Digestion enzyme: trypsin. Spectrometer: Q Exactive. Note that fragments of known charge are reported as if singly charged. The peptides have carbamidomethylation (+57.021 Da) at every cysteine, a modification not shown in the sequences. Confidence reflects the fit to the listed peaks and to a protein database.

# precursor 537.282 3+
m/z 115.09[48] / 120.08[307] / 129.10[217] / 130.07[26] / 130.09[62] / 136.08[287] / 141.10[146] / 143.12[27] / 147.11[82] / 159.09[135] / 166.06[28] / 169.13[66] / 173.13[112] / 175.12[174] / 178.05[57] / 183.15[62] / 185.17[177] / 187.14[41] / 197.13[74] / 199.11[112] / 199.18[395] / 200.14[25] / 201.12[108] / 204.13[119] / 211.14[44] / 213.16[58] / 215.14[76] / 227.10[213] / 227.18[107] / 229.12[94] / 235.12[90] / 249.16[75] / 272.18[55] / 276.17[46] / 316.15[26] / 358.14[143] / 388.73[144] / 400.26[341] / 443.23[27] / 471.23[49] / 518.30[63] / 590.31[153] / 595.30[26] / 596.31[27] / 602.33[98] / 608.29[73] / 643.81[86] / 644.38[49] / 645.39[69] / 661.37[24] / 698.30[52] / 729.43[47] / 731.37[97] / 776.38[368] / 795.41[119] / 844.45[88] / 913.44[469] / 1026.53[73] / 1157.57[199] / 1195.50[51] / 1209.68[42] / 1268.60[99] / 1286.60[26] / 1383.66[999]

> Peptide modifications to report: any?
No.

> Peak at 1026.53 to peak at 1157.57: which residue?
Taking the difference yields 131.04, in agreement with methionine (M), residue mass 131.04.

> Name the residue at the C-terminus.
That is arginine (R).

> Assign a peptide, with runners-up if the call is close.
ILPEMLHWQWTR
ID confidence: almost certain, 99%

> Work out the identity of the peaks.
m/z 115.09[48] [unassigned] / 120.08[307] [unassigned] / 129.10[217] [unassigned] / 130.07[26] [unassigned] / 130.09[62] [unassigned] / 136.08[287] [unassigned] / 141.10[146] [unassigned] / 143.12[27] [unassigned] / 147.11[82] [unassigned] / 159.09[135] [Imm-W] / 166.06[28] [unassigned] / 169.13[66] [unassigned] / 173.13[112] [unassigned] / 175.12[174] [y1] / 178.05[57] [unassigned] / 183.15[62] [int LP-CO] / 185.17[177] [unassigned] / 187.14[41] [unassigned] / 197.13[74] [unassigned] / 199.11[112] [int PE-CO] / 199.18[395] [a2] / 200.14[25] [unassigned] / 201.12[108] [unassigned] / 204.13[119] [unassigned] / 211.14[44] [int LP] / 213.16[58] [unassigned] / 215.14[76] [unassigned] / 227.10[213] [int PE] / 227.18[107] [b2] / 229.12[94] [unassigned] / 235.12[90] [unassigned] / 249.16[75] [unassigned] / 272.18[55] [unassigned] / 276.17[46] [y2] / 316.15[26] [unassigned] / 358.14[143] [int PEM] / 388.73[144] [unassigned] / 400.26[341] [unassigned] / 443.23[27] [unassigned] / 471.23[49] [int LPEM] / 518.30[63] [unassigned] / 590.31[153] [y4] / 595.30[26] [unassigned] / 596.31[27] [unassigned] / 602.33[98] [unassigned] / 608.29[73] [int PEMLH] / 643.81[86] [y9²⁺] / 644.38[49] [unassigned] / 645.39[69] [unassigned] / 661.37[24] [unassigned] / 698.30[52] [unassigned] / 729.43[47] [unassigned] / 731.37[97] [unassigned] / 776.38[368] [y5] / 795.41[119] [unassigned] / 844.45[88] [unassigned] / 913.44[469] [y6] / 1026.53[73] [y7] / 1157.57[199] [y8] / 1195.50[51] [unassigned] / 1209.68[42] [unassigned] / 1268.60[99] [y9-H2O] / 1286.60[26] [unassigned] / 1383.66[999] [y10]

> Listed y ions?
y1, y2, y4, y5, y6, y7, y8, y9 and y10.